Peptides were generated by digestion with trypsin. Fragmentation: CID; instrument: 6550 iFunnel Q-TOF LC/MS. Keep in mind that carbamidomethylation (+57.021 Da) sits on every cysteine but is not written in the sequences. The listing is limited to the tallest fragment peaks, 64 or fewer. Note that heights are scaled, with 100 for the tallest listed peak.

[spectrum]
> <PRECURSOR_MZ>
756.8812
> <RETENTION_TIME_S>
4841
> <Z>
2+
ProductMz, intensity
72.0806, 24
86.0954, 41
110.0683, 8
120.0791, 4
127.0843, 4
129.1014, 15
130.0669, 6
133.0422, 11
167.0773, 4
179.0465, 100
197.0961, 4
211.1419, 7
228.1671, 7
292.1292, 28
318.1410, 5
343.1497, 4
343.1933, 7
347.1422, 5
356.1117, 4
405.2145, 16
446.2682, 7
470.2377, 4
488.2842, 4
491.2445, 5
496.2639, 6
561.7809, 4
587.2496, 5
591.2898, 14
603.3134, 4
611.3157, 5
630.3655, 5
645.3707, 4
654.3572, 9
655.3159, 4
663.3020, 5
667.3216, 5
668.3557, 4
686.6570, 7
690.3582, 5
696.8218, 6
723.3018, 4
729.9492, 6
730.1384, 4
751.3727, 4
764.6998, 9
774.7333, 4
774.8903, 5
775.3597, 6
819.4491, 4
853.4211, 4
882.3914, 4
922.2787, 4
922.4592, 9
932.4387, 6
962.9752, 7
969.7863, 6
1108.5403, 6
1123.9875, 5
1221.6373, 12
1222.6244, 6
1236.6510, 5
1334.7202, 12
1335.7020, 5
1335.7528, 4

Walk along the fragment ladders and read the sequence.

Precursor (2+) at m/z 756.8812: neutral mass 1511.748 Da.

y series, read from the C-terminus, starting from water plus a proton (19.018):
y1 179.0465: +160.0287 = C(+57.02)
y2 292.1292: +113.0827 = L/I
y3 405.2145: +113.0853 = L/I
y4 591.2898: +186.0753 = W
y5 690.3582: +99.0684 = V
y6 853.4211: +163.0629 = Y
What remains between the final y ion and the whole peptide (MH+)? 659.33 = an unread stretch

Take a proton (1.007) as the start and read the b series from the N-terminus:
b2 228.1671: +227.1598 = a gap that may be K + V (this step gives no order)
b3 343.1933: +115.0262 = D
b5 603.3134: +260.1201 = a gap that may be L/I + M(+15.99), or P + Y (this step gives no order)
b? 922.4592: +319.1458 = a gap that may be R + Y (this step gives no order)
b? 1108.5403: +186.0811 = W
b? 1221.6373: +113.0970 = L/I
b? 1334.7202: +113.0829 = L/I
From: last b ion; to: whole peptide (MH+ - H2O); difference: 160.02 = C(+57.02)

The complement of y 853.4211 lies 57.03 from b 603.3134: G

Partial sequence: [227.1598]D[260.1201]GYVWLLC. Each L may be isoleucine.

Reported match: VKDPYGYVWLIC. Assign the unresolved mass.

227.1598: VK, 227.163 by calculation
260.1201: PY, 260.116 by calculation
Its calculated mass is 1511.748 Da, and the precursor gives 1511.748.

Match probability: 0.99
Identified fragments: 72.08 [imm. V] | 86.10 [imm. L/I] | 133.04 [imm. C(cam)] | 179.05 [y1] | 211.14 [b2-17] | 228.17 [b2] | 292.13 [y2] | 318.14 [int. PYG] | 343.19 [b3] | 405.21 [y3] | 591.29 [y4] | 603.31 [b5] | 611.32 [b10^2] | 690.36 [y5] | 853.42 [y6] | 922.46 [b8] | 1108.54 [b9] | 1221.64 [b10] | 1334.72 [b11]